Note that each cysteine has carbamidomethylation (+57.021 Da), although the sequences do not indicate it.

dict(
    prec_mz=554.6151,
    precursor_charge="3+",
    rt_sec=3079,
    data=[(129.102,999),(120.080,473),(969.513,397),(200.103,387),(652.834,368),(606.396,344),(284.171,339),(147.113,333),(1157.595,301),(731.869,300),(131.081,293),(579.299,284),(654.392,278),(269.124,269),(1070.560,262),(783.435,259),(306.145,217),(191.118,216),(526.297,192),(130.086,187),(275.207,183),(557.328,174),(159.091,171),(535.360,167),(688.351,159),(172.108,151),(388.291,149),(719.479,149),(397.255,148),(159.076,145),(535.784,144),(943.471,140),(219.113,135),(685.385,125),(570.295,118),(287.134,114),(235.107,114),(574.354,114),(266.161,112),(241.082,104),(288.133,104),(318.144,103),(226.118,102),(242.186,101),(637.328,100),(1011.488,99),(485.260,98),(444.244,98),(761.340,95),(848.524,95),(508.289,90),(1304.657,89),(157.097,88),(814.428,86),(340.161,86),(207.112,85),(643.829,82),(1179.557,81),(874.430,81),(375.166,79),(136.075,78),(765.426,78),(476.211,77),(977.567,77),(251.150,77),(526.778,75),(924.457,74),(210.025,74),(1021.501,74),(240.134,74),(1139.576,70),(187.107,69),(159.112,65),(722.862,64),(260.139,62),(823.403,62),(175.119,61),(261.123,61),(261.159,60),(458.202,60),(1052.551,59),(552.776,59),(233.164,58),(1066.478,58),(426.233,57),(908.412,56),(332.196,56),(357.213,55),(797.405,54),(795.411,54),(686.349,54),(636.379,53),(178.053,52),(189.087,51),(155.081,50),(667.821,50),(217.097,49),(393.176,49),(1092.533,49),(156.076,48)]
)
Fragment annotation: 120.080 (immonium F), 129.102 (y1-H2O), 130.086 (y1-NH3), 131.081 (int. SA-CO), 147.113 (y1), 159.076 (int. SA), 159.091 (immonium W), 159.112 (int. VS-CO), 172.108 (a2), 187.107 (int. VS), 189.087 (int. ST), 191.118 (int. AF-CO), 200.103 (b2), 207.112 (int. FS-CO), 217.097 (int. FS-H2O), 219.113 (int. AF), 235.107 (int. FS), 251.150 (int. LH), 260.139 (int. TW-CO), 266.161 (y2-H2O), 269.124 (b3-H2O), 284.171 (y2), 287.134 (b3), 288.133 (int. TW), 306.145 (int. SAF), 340.161 (b4-H2O), 375.166 (int. STW), 393.176 (int. SAFS), 397.255 (y3), 485.260 (y7^2), 508.289 (y4-H2O), 526.297 (y4), 526.778 (y8-H2O^2), 535.784 (y8^2), 570.295 (y9-H2O^2), 579.299 (y9^2), 636.379 (y5-H2O), 643.829 (y10-H2O^2), 652.834 (y10^2), 654.392 (y5), 688.351 (y11^2), 722.862 (y12-H2O^2), 731.869 (y12^2), 765.426 (y6-H2O), 783.435 (y6), 969.513 (y7), 1052.551 (y8-H2O), 1070.560 (y8), 1139.576 (y9-H2O), 1157.595 (y9), 1304.657 (y10)
Call: [Carbamyl]-GVSAFSTWEKELHK
Confidence: high, 99%
Molecular formula: C75H112N20O23
Calculated monoisotopic mass: 1660.8209 Da
Explained intensity: 68%
Cleavages seen: 12 of 13
Neutral mass: 1660.823 Da

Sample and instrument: Sampled organism(s): Homo sapiens. Peptides were produced with trypsin as the protease. Which fragmentation method? HCD.